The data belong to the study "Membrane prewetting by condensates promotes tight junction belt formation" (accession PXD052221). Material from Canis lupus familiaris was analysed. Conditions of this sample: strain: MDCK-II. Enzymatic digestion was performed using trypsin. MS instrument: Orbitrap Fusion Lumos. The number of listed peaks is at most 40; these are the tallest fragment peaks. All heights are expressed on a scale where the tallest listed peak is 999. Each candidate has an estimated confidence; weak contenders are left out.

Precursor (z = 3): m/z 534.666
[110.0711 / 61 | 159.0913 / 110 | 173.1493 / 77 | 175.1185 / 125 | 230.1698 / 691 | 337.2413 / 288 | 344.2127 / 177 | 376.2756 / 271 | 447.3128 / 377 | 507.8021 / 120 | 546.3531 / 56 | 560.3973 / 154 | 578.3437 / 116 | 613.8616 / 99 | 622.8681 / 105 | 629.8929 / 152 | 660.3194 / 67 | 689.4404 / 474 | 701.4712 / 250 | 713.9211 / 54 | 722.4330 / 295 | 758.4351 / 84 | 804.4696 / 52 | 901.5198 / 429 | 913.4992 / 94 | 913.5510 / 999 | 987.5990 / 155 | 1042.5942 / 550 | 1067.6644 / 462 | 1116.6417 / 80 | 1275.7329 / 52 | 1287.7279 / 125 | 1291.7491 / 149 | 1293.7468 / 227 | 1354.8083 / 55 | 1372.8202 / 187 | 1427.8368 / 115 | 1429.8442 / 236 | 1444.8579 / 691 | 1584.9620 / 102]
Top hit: [TMT6plex]-NK[TMT6plex]PDEIAK[TMT6plex]
Match confidence: high, 99%
Modified residues: a TMT 6/10/11-plex tag on the N-terminus, a TMT 6/10/11-plex tag on K2 and a TMT 6/10/11-plex tag on K8
Chemical formula: C63[13C]12H127N14[15N]3O20
Theoretical neutral mass: 1600.9757 Da
Backbone bonds with an ion: 7 of 7
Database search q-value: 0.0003
Protein: Serine/threonine-protein kinase VRK1 (VRK1, A0A8C0PL16)
Observed mass: 1600.976 Da
Stretches of unproven order: none
Ion assignments: y1 (376.28) | y2 (447.31) | y3 (560.40) | y4 (689.44) | y5 (804.47) | y6 (901.52) | y7^2 (629.89) | b1 (344.21) | b2 (701.47) | b4 (913.55) | b5 (1042.59) | b6^2 (578.34) | b7^2 (613.86) | tag ion (230.17)